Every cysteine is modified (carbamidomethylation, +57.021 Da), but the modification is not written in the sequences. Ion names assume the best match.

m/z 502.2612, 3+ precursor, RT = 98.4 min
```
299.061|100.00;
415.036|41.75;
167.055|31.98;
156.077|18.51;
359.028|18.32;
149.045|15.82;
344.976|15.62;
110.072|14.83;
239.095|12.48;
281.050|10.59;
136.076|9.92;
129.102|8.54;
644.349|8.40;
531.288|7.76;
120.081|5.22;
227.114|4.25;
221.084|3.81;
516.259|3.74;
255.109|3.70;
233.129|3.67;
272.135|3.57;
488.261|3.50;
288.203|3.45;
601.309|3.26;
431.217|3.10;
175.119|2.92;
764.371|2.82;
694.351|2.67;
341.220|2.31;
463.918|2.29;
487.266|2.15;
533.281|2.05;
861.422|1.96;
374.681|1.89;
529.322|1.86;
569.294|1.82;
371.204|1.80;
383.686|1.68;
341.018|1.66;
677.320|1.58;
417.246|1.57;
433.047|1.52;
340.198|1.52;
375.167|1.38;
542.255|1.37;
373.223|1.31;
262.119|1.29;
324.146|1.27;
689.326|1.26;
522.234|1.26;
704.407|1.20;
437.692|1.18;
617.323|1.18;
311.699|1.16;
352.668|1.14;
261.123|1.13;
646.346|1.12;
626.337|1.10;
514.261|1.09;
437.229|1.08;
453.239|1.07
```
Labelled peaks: 156.077: y1; 227.114: y2; 340.198: y3; 487.266: y4; 601.309: y5; 764.371: y6; 861.422: y7; 431.217: y7^2+; 617.323: y10^2+; 463.918: y11^3+; 272.135: b2; 516.259: b4; 644.349: b5; 371.204: b6^2+; 255.109: b2-NH3; 626.337: b5-H2O; 488.261: a4; 373.223: PFK internal; 375.167: PYN internal; 522.234: PYNF internal; 529.322: RPFK internal; 110.072: imm(H); 120.081: imm(F); 136.076: imm(Y)
Sequence: DRPFKPYNFLAH (very high)
Mods: none; Formula: C72H101N19O17; Theoretical neutral mass: 1503.7623 Da; Organism: Homo sapiens; Precursor neutral mass: 1503.762 Da; Cleavage: one end was not made by the enzyme

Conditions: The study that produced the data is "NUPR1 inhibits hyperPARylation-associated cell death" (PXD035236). The sample analysed here came from Homo sapiens. Sample conditions: strain: MiaPaCa-2; material: cell lysate immunoprecipitate; genotype: GFP-NUPR1 overexpression; treatment: glucose starvation; time: 24 h; extract: anti-GFP immunoprecipitation (GFP-Trap). Digestion of the proteins employed trypsin. Recorded with HCD fragmentation (instrument: Q Exactive Plus).